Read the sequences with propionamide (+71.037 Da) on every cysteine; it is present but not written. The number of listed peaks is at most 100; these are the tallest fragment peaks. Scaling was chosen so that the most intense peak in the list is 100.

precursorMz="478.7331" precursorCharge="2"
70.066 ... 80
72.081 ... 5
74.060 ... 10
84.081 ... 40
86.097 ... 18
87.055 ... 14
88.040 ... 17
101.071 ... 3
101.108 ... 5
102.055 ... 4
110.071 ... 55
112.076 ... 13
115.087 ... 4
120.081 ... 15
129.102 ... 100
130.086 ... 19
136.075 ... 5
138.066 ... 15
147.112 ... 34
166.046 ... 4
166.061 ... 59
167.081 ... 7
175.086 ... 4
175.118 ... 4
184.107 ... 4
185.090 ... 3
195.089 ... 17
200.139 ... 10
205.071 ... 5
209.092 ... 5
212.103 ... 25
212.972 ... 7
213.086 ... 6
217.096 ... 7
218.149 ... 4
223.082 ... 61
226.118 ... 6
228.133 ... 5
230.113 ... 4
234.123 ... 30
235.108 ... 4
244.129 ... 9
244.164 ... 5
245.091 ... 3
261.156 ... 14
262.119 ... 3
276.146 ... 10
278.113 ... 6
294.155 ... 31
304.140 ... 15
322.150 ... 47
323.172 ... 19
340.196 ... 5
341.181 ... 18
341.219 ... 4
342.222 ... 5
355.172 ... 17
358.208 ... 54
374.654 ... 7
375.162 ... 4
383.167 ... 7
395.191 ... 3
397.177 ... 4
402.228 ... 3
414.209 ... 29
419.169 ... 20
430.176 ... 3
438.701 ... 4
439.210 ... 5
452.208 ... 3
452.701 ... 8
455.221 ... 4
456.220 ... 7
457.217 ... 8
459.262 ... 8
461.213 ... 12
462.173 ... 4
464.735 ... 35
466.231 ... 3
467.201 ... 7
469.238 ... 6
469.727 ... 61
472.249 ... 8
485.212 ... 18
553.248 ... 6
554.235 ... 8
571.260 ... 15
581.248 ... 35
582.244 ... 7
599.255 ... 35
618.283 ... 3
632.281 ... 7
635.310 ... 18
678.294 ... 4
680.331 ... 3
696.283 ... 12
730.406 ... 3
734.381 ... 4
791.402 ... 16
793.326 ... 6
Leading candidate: (+27.99)-HGVYNPNK - 90%
Chemical formula: C42H61N13O13; Calculated mass: 955.4512 Da; Intensity explained: 67%; Bonds covered: 7 of 7; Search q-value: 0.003; From protein: Malate dehydrogenase, mitochondrial (MDH2, Q32LG3); Organism: Bos taurus; Neutral mass: 955.452 Da; Order not shown by the fragments: none
Peak labels: [(70.07, "imm P"), (72.08, "imm V"), (84.08, "imm K-NH3"), (87.06, "imm N"), (101.11, "imm K"), (110.07, "imm H"), (129.10, "y1-H2O"), (130.09, "y1-NH3"), (136.08, "imm Y"), (138.07, "a1"), (147.11, "y1"), (166.06, "b1"), (184.11, "internal NP-CO"), (195.09, "a2"), (205.07, "b2-H2O"), (212.10, "internal NP"), (223.08, "b2"), (244.13, "y2-NH3"), (261.16, "y2"), (278.11, "internal YN"), (294.16, "a3"), (304.14, "b3-H2O"), (322.15, "b3"), (340.20, "y3-H2O"), (341.18, "y3-NH3"), (358.21, "y3"), (455.22, "y4-NH3"), (457.22, "a4"), (467.20, "b4-H2O"), (469.73, "precursor-H2O++"), (472.25, "y4"), (485.21, "b4"), (571.26, "a5"), (581.25, "b5-H2O"), (599.26, "b5"), (618.28, "y5-NH3"), (635.31, "y5"), (678.29, "b6-H2O"), (734.38, "y6"), (791.40, "y7"), (793.33, "b7-NH3")]

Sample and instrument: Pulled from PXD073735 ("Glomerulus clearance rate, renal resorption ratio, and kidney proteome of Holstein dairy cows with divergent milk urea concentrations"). The analysed material came from Bos taurus. Proteins were proteolysed with trypsin. Analysis was carried out on Q Exactive HF.